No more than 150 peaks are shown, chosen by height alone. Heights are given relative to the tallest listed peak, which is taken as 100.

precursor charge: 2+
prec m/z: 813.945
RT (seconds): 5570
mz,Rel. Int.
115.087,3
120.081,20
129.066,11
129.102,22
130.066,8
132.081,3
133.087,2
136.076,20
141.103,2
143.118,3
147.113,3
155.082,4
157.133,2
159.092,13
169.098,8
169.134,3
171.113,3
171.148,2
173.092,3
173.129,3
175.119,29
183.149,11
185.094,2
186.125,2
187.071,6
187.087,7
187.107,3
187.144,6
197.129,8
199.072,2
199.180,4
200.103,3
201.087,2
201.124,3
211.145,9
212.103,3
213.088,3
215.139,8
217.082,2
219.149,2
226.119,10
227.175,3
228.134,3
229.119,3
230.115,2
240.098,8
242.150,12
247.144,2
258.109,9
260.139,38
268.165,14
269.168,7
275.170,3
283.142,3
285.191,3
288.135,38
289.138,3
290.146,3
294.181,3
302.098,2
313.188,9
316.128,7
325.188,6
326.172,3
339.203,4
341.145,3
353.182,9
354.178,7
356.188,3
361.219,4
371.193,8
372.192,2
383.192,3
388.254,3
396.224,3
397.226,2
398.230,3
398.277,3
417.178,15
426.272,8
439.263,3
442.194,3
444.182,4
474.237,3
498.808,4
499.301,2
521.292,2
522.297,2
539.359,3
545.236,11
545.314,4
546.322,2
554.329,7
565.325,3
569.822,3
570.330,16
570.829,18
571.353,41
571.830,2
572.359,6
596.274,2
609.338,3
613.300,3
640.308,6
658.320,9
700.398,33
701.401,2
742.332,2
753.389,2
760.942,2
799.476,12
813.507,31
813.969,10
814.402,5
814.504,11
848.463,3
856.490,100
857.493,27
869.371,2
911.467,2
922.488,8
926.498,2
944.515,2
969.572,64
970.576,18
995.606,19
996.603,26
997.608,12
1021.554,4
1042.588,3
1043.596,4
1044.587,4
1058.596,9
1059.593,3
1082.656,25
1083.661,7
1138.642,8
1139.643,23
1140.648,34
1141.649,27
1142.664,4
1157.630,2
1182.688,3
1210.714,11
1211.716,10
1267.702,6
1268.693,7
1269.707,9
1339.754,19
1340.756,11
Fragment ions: 175.119 y1 +R, 361.219 y3 +SV, 571.353 y5 +PI, 700.398 y6 +E, 799.476 y7 +V, 856.490 y8 +G, 969.572 y9 +L, 1082.656 y10 +L, 1210.714 y11 +Q, 1339.754 y12 +E, 288.135 b2 +TW, 417.178 b3 +E, 545.236 b4 +Q, 658.320 b5 +L, 554.329 y5-17, 640.308 b5-18, 753.389 b6-18, 260.139 a2, 143.118 int LG-28, 169.098 int SV-18, 171.113 int LG, 173.129 int IS-28, 183.149 int PI-28, 187.107 int SV, 199.180 int LL-28, 201.124 int IS, 211.145 int PI, 227.175 int LL, 229.119 int VE, 230.115 int EQ-28, 240.098 int EQ-18, 242.150 int QL, 258.109 int EQ, 316.128 int WE, 326.172 int VEP, 353.182 int EQL-18, 371.193 int EQL, 383.192 int GVEP, 159.092 imm W, 289.138 b2 isotope, 572.359 y5 isotope, 701.401 y6 isotope, 857.493 y8 isotope, 970.576 y9 isotope, 1083.661 y10 isotope, 1211.716 y11 isotope, 1340.756 y12 isotope
Rank 1: TWEQLLGVEPISVR, probability 99%
Modified residues: none
Intensity explained: 51%
Bond coverage: 10 of 13
Protein: Non-ribosomal peptide synthetase/polyketide synthase (MXAN_3779, Q1D5W2)
Protein's organism: Myxococcus xanthus
Precursor neutral mass: 1625.875 Da
Order not shown by the fragments: T1-W2, P10-I11, S12-V13

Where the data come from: The biological source of the sample is Myxococcus xanthus DK 1622. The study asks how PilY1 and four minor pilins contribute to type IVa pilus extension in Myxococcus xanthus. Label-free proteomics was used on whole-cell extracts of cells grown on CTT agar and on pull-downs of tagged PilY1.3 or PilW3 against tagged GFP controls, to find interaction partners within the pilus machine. Cells lysed in 2% SLS at 95 °C, reduced (TCEP), alkylated (iodoacetamide), acetone precipitated, trypsin digested, C18 desalted; nanoLC C18 120 min gradient on Q Exactive Plus, data-dependent MS/MS, label-free quantification (iBAQ). Sample conditions: strain: DK1622 derivative. The digesting enzyme was trypsin.